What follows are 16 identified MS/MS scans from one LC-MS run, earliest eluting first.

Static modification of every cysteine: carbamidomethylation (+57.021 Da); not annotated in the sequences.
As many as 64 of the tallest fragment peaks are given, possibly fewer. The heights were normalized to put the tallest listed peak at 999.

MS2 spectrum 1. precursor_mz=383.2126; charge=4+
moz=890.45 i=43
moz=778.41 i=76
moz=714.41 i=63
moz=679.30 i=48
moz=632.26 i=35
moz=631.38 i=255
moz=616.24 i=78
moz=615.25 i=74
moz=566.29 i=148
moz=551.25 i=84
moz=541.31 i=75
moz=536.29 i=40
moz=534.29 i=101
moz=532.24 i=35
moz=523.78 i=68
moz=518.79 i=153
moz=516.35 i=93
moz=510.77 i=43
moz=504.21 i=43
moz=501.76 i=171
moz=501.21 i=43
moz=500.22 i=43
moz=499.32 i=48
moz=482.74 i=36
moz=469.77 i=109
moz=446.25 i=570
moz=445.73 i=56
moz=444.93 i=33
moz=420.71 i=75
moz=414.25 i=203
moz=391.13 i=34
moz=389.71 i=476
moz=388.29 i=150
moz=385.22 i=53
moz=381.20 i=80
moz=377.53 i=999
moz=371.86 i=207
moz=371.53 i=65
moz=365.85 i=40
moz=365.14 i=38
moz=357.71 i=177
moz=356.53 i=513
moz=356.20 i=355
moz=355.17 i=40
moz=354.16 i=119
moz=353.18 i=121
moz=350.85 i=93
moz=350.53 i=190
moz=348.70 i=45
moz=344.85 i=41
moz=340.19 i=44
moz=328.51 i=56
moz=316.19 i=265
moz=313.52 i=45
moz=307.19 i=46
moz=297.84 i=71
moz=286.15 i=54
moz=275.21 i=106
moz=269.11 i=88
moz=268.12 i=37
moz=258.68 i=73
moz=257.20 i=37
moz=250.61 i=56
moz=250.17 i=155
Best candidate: ERVVGVETERVEK (0.90)
Annotated peaks: b5 541.31; y9^2 523.78; y7^2 445.73; b2 286.15; b3 385.22; y7 890.45
Looks chimeric with: QELM(ox)DQLKK, 3+, precursor 383.54. Ions: y2 275.21; y3 388.29; y4 516.35; y5 631.38; y6 778.41

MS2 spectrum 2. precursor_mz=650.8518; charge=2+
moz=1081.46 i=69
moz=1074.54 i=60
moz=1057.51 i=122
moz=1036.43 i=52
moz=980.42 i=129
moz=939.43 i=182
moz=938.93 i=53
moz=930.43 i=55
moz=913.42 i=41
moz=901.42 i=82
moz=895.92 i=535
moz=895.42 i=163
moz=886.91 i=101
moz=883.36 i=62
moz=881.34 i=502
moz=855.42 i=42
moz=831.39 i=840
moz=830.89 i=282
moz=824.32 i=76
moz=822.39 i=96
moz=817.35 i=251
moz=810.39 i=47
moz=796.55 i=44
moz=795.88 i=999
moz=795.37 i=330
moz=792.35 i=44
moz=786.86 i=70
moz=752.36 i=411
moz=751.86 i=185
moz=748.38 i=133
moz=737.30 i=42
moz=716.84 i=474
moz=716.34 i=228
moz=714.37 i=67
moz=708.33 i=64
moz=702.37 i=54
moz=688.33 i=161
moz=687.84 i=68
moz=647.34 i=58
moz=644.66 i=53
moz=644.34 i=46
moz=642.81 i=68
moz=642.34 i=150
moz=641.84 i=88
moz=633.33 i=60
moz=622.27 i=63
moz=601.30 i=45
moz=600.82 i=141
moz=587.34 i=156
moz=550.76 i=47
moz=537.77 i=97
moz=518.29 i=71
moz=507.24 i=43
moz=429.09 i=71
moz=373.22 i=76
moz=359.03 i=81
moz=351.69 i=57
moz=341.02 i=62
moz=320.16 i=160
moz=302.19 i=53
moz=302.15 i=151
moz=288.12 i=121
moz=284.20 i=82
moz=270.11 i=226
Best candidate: IIGVSEDAQGRR (0.90)
Annotated peaks: y7 831.39; y5 587.34; parent-NH3^2 642.34; y10-NH3 1057.51; y10^2 537.77; parent-H2O^2 641.84; y8-NH3 901.42; b3 284.20; b7 714.37; y10 1074.54; y6^2 351.69; y6 702.37
Looks chimeric with: ASEASAGPREEDTEELTR, 3+, precursor 649.97. Ions: b3 288.12; y4 518.29; y5 647.34; y6 748.38

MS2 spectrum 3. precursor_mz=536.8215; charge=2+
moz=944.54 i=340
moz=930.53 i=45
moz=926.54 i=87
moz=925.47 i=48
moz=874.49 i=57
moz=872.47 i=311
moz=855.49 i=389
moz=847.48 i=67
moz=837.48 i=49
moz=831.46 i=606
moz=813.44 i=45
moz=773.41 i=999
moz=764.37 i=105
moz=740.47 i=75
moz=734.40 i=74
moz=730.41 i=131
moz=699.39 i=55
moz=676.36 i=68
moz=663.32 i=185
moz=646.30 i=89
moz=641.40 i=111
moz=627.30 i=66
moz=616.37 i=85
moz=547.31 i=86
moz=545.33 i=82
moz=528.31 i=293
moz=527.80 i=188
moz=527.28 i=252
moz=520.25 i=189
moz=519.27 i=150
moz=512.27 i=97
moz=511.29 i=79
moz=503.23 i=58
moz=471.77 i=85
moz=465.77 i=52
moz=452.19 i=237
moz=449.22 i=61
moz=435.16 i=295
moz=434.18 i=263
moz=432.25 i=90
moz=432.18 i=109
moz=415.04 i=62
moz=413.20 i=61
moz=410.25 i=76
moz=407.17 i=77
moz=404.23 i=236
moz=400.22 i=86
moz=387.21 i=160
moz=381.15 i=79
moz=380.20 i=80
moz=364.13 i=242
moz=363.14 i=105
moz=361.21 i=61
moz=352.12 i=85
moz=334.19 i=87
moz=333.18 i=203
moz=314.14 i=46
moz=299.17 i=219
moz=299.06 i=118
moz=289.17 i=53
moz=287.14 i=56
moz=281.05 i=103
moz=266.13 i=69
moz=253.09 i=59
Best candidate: KLTNALVDAK (0.99)
Annotated peaks: y8 831.46; b8 855.49; y9 944.54; b5 528.31; y3 333.18; y7 730.41; b6 641.40; y4 432.25; b9 926.54; LTNA internal 400.22; y6 616.37; y5 545.33; b5-NH3 511.29; b7 740.47; TNA internal 287.14; b8-H2O 837.48; y8-H2O 813.44
Looks chimeric with: AQVPESVVDK, 2+, precursor 536.29. Ions: b3 299.17; y3 361.21; y5 547.31; y6 676.36; y7 773.41; y8 872.47; b9 925.47

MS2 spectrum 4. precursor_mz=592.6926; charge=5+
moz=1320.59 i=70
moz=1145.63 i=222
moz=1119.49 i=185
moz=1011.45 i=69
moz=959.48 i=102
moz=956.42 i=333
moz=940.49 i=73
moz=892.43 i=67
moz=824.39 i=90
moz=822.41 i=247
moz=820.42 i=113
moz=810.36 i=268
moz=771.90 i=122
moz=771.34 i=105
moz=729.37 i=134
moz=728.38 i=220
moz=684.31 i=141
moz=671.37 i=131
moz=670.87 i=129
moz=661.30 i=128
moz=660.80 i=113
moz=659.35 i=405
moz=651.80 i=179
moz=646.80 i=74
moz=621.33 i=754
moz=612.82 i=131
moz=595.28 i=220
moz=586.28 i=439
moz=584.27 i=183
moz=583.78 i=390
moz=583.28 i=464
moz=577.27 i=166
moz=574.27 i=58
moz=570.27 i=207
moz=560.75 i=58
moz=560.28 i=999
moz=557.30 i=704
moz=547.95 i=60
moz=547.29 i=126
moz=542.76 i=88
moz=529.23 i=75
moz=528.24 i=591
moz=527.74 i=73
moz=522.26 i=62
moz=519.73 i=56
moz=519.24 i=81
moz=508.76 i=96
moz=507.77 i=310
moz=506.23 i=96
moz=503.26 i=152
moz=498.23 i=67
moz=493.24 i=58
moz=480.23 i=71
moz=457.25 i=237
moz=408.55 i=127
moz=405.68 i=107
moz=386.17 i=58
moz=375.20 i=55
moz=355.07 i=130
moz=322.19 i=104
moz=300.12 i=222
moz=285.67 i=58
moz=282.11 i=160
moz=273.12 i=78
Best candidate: ALHAEPTHASSSMPSDVQVTPVRGEAER (0.85)
Annotated peaks: y11^2 621.33; y10^2 557.30; b12-H2O^2 586.28; y9^2 507.77; b16^2 810.36; y8^2 457.25; PSD internal 300.12; b12^2 595.28; y13^2 728.38; b13-H2O^2 651.80; PSD-H2O internal 282.11; y11-NH3^2 612.82; y12^2 13C 671.37; y12^2 670.87; b13^2 13C 661.30; y15^3 547.29; y14^2 771.90; y15^2 820.42; b13^2 660.80; b3 322.19; b11-H2O^2 542.76; b13 1320.59; b5 522.26; y3 375.20

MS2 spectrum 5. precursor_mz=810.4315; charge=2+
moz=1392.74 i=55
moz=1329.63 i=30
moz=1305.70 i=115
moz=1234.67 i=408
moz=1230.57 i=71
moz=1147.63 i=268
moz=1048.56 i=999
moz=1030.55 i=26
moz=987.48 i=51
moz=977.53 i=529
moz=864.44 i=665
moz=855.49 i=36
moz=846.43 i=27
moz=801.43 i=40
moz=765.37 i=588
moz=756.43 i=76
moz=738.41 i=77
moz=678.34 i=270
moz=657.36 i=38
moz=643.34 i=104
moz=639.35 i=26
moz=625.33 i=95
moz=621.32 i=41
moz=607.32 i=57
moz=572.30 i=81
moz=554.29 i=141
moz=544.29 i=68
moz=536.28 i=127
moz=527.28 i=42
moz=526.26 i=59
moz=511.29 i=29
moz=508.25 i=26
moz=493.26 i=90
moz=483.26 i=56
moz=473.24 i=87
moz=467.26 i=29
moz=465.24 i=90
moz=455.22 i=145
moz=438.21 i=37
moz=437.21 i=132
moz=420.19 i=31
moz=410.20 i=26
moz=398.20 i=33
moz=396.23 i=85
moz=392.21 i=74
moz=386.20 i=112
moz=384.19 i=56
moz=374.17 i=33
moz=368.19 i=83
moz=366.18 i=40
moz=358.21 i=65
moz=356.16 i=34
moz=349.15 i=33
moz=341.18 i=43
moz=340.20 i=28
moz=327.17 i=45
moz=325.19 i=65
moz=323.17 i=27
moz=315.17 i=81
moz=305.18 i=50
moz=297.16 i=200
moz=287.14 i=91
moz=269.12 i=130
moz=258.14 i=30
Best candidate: VGASASVAIVSGQTSSAK (0.99)
Annotated peaks: y11 1048.56; y9 864.44; y8 765.37; y10 977.53; y13 1234.67; y7 678.34; y12 1147.63; b4-H2O 297.16; b6-H2O 455.22; b7-H2O 554.29; GQT-H2O internal 269.12; y14 1305.70; b5 386.20; b8 643.34; b8-H2O 625.33; GQT internal 287.14; y5 493.26; b6 473.24; b5-H2O 368.19; b4 315.17; b7 572.30; b9-H2O 738.41; b9 756.43; y4 392.21; a5 358.21; y15 1392.74; y3 305.18; y6 621.32; parent-H2O^2 801.43; b10 855.49; SGQT internal 374.17; ASV internal 258.14; y9-H2O 846.43; y11-H2O 1030.55

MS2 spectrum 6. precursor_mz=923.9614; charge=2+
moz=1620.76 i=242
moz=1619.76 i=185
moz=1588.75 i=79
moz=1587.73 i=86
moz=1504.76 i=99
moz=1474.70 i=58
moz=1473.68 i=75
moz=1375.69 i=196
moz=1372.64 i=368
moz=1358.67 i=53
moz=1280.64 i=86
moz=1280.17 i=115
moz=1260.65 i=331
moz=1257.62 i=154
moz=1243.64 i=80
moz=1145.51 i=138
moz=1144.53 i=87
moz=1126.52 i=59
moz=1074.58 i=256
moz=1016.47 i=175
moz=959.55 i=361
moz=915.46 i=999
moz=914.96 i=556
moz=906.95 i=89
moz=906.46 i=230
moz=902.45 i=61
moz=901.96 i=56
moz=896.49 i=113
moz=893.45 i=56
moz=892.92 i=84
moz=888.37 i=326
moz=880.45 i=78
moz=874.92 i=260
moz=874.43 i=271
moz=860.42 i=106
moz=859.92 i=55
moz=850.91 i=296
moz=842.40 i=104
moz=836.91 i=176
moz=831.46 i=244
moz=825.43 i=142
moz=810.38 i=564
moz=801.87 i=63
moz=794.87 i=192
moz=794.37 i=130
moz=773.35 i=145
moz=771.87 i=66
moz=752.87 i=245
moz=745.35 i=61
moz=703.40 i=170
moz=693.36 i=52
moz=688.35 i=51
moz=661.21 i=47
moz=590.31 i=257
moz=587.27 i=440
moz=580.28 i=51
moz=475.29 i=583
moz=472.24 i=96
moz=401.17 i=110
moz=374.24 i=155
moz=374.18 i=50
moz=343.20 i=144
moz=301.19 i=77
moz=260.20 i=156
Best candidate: VKDEDWDKQLDTNLK (0.99)
Annotated peaks: parent-NH3^2 915.46; y4 475.29; y13^2 810.38; parent-H2O^2 914.96; b5 587.27; b11 1372.64; y8 959.55; y10 1260.65; b7 888.37; b14^2 850.91; y14^2 874.43; y5 590.31; y9 1074.58; y12^2 752.87; y7 831.46; y13 13C 1620.76; y11 1375.69; y13 1619.76; b8 1016.47; y6 703.40; y2 260.20; y3 374.24; b10 1257.62; b6 773.35; b3 343.20; b13^2 794.37; b14-NH3^2 842.40; b4 472.24; b9 1144.53; b13 1587.73; y10-NH3 1243.64; b12 1473.68; y13-NH3^2 801.87; a6 745.35; b9-H2O 1126.52; y11-NH3 1358.67; y11^2 688.35

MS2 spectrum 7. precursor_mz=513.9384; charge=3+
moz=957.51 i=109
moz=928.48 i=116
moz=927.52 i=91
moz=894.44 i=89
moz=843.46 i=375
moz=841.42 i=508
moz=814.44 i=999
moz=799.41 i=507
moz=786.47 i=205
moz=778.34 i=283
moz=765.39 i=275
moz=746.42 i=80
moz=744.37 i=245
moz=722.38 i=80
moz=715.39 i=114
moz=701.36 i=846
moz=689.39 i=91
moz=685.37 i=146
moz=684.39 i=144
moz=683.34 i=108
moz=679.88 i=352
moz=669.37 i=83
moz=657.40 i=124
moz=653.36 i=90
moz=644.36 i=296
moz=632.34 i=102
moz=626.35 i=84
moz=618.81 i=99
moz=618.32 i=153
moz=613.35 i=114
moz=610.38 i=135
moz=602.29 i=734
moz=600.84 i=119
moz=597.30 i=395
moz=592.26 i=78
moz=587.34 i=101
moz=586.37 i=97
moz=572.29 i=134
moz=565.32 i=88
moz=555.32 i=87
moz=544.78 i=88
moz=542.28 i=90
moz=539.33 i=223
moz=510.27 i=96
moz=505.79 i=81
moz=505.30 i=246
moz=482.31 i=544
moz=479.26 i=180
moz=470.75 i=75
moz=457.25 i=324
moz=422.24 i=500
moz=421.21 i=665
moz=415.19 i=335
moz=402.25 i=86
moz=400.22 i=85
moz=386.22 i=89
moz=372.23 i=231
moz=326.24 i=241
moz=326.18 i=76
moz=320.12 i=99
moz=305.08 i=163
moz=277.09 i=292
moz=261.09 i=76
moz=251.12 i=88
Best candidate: QGLTPTAAVEEAPGAK (0.90)
Annotated peaks: y7 701.36; y4 372.23; b5-H2O 479.26; y7-H2O 683.34; b4 400.22; b7 669.37; b8-H2O 722.38

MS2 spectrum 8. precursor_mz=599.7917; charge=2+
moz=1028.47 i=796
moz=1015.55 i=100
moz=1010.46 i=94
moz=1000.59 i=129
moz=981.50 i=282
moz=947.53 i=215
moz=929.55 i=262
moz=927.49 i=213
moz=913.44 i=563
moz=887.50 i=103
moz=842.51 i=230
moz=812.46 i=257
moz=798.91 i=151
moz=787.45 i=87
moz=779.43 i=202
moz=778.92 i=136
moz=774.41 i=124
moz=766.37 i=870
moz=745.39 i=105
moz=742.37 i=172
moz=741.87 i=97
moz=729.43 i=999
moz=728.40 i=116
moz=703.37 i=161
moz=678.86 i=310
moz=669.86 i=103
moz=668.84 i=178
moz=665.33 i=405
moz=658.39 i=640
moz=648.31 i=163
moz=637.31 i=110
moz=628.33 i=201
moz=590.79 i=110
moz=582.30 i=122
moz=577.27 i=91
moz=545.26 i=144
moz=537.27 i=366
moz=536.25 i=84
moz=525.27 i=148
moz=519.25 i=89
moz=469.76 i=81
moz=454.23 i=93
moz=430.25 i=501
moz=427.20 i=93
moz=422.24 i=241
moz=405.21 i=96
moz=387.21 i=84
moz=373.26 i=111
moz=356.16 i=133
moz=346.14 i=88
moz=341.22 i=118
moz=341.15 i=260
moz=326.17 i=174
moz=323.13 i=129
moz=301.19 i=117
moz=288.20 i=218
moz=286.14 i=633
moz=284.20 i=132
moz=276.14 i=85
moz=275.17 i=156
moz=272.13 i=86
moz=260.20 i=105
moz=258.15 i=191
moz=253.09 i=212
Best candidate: GLDFTQDFQK (0.99)
Annotated peaks: y6 766.37; y8 1028.47; b3 286.14; y7 913.44; y5 665.33; y4 537.27; y3 422.24; a3 258.15; y5-NH3 648.31; y2 275.17; parent-H2O^2 590.79; y3-NH3 405.21; y8-H2O 1010.46

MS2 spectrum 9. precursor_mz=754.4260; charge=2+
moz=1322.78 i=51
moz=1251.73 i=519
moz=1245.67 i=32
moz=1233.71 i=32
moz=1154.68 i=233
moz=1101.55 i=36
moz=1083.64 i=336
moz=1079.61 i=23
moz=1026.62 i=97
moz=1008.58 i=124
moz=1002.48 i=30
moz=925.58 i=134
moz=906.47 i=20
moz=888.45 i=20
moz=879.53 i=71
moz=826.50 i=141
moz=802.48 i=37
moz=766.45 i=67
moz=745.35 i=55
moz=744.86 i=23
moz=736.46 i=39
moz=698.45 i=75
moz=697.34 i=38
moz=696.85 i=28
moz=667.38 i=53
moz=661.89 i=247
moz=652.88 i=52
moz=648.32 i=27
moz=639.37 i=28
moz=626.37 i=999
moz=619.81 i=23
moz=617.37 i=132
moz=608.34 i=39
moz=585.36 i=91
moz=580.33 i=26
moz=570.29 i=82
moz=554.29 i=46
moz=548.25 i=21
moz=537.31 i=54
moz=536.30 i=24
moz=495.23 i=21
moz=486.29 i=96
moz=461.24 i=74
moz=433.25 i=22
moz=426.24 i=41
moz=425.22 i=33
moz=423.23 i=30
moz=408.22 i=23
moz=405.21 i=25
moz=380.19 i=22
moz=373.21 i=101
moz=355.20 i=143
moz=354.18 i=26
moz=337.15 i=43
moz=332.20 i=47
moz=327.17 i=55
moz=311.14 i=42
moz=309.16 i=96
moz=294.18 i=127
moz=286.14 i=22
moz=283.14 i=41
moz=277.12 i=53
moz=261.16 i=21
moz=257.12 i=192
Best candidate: ANAPAGTVQLVIEPK (0.99)
Annotated peaks: y12^2 626.37; y12 1251.73; y10 1083.64; y13^2 661.89; y11 1154.68; b3 257.12; y3-H2O 355.20; y7 826.50; y8 925.58; y12-H2O^2 617.37; y3 373.21; y9 1026.62; y4 486.29; y5 585.36; y6 698.45; PAGT internal 327.17; y13-H2O^2 652.88; PAGTVQ internal 554.29; b4-NH3 337.15; PAGTV internal 426.24; NAP internal 283.14; b5 425.22; y12-H2O 1233.71; b4 354.18; b10-NH3 906.47

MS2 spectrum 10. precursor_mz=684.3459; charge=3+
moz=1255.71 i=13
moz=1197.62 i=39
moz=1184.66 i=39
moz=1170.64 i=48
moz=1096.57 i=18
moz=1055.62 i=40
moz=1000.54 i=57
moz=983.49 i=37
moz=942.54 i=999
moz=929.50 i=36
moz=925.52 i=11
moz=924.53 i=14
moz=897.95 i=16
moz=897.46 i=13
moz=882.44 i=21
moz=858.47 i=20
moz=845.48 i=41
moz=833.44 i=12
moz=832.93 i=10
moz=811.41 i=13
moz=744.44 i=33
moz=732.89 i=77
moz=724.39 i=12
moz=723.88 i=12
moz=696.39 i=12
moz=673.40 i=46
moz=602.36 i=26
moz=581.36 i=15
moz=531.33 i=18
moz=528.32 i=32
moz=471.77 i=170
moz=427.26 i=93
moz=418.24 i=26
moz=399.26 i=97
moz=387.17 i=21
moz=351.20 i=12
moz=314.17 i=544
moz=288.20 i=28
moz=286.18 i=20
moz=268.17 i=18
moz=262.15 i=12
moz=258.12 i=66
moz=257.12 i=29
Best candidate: AWEAEPAVTLTADDHGVLR (0.90)
Annotated peaks: y14^2 732.89; b2 258.12; y11 1197.62; y9 983.49; y2 288.20; y8 882.44; b3 387.17; y10 1096.57; y5 581.36; y7 811.41; y17^2 897.46; y14-H2O^2 13C 724.39; y14-H2O^2 723.88; y16^2 13C 833.44; y16^2 832.93

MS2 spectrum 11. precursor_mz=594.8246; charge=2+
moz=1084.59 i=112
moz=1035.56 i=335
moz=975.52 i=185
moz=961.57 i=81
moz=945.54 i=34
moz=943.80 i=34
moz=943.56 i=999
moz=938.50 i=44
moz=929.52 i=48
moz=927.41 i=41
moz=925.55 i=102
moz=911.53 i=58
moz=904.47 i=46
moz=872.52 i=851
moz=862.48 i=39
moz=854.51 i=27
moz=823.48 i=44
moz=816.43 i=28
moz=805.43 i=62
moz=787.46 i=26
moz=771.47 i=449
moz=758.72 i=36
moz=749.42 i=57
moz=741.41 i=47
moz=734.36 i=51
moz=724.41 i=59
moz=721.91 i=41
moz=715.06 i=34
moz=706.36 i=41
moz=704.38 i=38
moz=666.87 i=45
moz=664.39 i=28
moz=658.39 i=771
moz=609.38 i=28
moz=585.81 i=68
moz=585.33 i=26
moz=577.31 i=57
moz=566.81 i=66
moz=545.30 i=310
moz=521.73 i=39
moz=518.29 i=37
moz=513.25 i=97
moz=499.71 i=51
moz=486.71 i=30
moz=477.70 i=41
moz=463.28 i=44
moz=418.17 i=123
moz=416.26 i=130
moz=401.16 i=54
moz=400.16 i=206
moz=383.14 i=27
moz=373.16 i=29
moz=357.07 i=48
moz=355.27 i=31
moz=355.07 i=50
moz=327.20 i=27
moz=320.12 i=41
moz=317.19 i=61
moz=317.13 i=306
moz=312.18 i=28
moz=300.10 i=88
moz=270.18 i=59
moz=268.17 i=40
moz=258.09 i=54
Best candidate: NMATIIEVAAR (0.99)
Annotated peaks: y9 943.56; y8 872.52; y6 658.39; y7 771.47; y5 545.30; b3 317.13; b4-H2O 400.16; y4 416.26; b4 418.17; y9-H2O 925.55; b5-H2O 513.25; b3-NH3 300.10; parent-H2O^2 585.81; y3 317.19; y9-H2O^2 463.28; y8-H2O 854.51

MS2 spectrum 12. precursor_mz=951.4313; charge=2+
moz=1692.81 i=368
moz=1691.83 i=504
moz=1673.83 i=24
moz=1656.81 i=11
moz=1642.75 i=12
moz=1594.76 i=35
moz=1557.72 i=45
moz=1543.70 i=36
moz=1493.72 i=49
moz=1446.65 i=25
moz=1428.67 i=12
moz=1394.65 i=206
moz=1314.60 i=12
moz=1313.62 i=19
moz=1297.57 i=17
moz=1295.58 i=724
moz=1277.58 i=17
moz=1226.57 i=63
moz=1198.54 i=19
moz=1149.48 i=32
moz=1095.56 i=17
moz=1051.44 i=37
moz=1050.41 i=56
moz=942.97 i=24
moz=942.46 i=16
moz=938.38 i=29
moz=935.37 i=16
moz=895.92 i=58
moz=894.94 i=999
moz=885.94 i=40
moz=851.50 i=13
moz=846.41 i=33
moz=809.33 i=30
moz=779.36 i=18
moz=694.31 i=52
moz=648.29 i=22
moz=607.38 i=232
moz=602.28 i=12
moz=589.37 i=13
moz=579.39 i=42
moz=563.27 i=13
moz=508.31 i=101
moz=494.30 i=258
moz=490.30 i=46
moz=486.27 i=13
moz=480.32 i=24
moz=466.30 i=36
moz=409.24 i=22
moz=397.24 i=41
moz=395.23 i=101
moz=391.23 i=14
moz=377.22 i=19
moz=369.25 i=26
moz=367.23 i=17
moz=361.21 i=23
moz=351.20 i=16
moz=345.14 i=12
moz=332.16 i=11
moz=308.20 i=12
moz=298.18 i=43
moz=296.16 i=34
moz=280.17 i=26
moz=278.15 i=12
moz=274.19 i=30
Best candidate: NETPFSPSMFMFPDVR (0.90)
Annotated peaks: y11-H2O 1295.58; y10 1226.57; y13 1557.72; y2 274.19; y11-H2O^2 648.29; y11 1313.62; y13^2 779.36; y4 486.27; b3 345.14
Looks chimeric with: IPPTVVPFLEDMSDDVK, 2+, precursor 951.48. Ions: b3 308.20; y3 361.21; b4 409.24; b5 508.31; y5 563.27; b6 607.38; y6 694.31; y7 809.33; b8 851.50; y8 938.38; y12 1394.65; y13 1493.72; y14 1594.76; y15 1691.83

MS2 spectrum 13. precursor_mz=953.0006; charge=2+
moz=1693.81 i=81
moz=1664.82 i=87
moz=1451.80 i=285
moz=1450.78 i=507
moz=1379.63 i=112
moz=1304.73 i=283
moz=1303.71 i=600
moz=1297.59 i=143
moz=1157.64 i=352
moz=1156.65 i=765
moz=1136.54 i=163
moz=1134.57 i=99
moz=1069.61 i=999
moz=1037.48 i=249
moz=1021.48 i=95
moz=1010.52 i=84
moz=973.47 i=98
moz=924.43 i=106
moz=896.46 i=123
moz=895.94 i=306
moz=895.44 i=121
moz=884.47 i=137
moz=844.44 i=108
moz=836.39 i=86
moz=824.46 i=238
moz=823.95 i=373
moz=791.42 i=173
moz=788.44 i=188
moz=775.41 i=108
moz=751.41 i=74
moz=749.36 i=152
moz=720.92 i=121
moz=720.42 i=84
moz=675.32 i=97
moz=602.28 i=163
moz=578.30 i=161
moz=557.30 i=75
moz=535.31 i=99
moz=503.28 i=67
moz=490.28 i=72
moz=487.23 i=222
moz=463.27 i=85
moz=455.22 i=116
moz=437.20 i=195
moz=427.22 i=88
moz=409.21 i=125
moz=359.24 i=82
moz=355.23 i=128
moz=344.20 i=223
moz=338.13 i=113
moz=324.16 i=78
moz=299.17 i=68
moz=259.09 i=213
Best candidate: EEPVFFSPALGAWVVTR (0.90)
Annotated peaks: y10 1069.61; y11 1156.65; y12 1303.71; y13 1450.78; y15^2 823.95; PVF internal 344.20; b2 259.09; b4-H2O 437.20; y7 788.44; b5 602.28; PVFFS internal 578.30; b6 749.36; b4 455.22; b3-H2O 338.13; y10^2 535.31; b7 836.39

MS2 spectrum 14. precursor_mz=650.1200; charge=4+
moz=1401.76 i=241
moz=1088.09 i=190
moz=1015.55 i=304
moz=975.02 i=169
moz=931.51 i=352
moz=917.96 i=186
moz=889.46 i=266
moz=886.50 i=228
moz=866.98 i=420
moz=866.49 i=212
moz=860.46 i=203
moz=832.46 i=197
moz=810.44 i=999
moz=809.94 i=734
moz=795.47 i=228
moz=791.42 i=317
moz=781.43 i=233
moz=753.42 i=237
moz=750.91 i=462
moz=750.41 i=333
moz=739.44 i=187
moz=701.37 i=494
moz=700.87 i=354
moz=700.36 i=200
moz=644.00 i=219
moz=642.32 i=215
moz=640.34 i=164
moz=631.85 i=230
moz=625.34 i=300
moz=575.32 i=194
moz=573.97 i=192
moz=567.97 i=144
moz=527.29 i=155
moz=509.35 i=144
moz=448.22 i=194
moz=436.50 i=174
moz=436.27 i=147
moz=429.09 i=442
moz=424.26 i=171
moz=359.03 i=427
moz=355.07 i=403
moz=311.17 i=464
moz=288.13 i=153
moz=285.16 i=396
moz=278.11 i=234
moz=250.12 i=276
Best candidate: IIPVNLSELGGELIAQKDSFLAAAK (0.90)
Annotated peaks: y16^2 13C 810.44; y16^2 809.94; y15^2 781.43; y12^2 631.85; b8 866.49; y11^2 575.32; y21^2 1088.09

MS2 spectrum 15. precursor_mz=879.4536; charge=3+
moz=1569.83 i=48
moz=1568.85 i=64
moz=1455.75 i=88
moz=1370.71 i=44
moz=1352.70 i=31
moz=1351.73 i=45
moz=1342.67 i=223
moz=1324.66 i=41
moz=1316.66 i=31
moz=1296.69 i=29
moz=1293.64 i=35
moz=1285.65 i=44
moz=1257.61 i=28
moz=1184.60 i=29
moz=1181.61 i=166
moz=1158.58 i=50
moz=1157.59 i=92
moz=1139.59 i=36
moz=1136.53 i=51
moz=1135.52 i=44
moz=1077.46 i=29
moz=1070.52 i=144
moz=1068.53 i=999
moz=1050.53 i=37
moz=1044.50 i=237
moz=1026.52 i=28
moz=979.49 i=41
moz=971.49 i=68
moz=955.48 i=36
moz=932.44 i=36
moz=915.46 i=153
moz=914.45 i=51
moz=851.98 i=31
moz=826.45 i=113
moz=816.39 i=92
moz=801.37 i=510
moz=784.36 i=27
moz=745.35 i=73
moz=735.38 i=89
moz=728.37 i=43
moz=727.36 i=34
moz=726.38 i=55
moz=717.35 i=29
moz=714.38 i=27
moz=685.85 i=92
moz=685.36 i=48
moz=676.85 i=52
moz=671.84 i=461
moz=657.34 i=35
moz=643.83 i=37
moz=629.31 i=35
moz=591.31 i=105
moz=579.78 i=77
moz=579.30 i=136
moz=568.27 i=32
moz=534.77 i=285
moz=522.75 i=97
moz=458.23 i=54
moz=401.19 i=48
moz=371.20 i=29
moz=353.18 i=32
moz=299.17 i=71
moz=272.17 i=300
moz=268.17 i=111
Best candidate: TPDGGFGLAVELQGILPGIPNDEAQK (0.90)
Annotated peaks: y10 1068.53; y7 801.37; y10^2 534.77; b11 1044.50; b14 1342.67; y11 1181.61; b10 915.46; LPG internal 268.17; y11^2 591.31; b9 816.39; b12 1157.59; b15 1455.75; b8 745.35; LQG internal 299.17; y9 971.49; b16 1568.85; y8 914.45; y7^2 401.19; y13 1351.73; b13 1285.65; b14-H2O 1324.66; y10-H2O 1050.53; b12-H2O 1139.59; ELQ-H2O internal 353.18; ELQ internal 371.20

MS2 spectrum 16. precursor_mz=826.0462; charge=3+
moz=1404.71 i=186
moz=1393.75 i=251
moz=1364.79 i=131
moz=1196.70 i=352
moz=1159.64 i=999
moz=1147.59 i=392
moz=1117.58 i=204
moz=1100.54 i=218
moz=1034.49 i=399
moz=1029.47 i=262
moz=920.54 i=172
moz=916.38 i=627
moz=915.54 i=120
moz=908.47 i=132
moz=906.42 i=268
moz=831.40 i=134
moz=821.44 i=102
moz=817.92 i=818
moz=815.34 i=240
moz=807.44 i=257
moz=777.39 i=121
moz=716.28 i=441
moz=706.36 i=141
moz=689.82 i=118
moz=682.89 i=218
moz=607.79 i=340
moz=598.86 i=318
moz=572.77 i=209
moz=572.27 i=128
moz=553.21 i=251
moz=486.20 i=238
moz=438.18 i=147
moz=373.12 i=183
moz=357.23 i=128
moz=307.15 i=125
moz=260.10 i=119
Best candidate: TGVEMEALTAACAAALTVYDMCK (0.90)
Annotated peaks: y7 916.38; y5 716.28; y17-H2O^2 906.42; y8 1029.47; y4 553.21; y6 815.34; y3 438.18; b8 831.40; y2 307.15
Looks chimeric with: DMGSIIQEAMATVER, 2+, precursor 825.89. Ions: y6 706.36; y7 777.39; y9 1034.49; y10 1147.59

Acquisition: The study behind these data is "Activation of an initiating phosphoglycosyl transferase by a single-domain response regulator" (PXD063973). The material is from Myxococcus xanthus DK 1622. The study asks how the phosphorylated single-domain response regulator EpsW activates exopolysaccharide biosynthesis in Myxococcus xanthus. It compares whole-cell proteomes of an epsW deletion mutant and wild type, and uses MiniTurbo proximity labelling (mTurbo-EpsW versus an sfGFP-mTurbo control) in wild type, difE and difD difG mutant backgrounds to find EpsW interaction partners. Digestion protease: trypsin. Instrument used: Orbitrap Exploris 480. Fragmentation used: HCD.